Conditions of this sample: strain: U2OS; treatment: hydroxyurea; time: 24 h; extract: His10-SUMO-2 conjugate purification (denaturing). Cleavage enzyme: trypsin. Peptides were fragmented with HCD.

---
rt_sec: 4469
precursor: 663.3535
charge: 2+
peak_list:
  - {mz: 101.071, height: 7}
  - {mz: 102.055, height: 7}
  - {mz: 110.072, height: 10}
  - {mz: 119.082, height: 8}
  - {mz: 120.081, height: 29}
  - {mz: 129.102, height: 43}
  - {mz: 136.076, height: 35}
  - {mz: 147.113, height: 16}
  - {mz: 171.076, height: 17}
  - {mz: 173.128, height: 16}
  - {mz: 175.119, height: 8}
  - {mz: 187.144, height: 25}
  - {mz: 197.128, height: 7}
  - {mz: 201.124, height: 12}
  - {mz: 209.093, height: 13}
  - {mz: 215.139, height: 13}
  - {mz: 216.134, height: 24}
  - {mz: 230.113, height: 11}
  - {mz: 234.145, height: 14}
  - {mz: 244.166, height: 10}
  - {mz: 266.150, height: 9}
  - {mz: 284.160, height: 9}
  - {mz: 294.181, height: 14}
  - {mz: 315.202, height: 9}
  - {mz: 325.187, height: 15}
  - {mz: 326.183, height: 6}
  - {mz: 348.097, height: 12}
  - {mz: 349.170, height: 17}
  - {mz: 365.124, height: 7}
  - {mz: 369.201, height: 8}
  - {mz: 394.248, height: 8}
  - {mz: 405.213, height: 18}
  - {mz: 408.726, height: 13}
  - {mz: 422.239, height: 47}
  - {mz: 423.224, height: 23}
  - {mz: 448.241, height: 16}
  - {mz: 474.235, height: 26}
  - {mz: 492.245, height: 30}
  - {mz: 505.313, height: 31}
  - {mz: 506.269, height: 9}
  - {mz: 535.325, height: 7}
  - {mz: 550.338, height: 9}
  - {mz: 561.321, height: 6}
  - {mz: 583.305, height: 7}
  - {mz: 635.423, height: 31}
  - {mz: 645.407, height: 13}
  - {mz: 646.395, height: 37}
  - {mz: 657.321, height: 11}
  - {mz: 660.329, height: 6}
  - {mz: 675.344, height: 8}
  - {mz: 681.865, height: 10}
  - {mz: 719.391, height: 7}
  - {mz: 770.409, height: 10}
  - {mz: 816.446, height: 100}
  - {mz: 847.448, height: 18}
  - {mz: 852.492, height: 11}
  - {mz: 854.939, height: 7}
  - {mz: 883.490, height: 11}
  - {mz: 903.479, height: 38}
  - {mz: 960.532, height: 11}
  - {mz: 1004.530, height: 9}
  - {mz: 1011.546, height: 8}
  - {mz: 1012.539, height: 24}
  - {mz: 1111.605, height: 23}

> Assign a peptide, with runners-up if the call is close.
[Gln->pyro-Glu]-QPLTSPSALVDSK, 0.99

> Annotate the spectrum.
101.07 -> immonium Q, 129.10 -> y1-H2O, 147.11 -> y1, 209.09 -> b2, 216.13 -> y2-H2O, 234.15 -> y2, 294.18 -> a3, 349.17 -> y3, 405.21 -> b4-H2O, 408.73 -> y8++, 423.22 -> b4, 448.24 -> y4, 492.25 -> b5-H2O, 561.32 -> y5, 583.31 -> int(PLTSPS), 719.39 -> y7, 816.45 -> y8, 903.48 -> y9, 1004.53 -> y10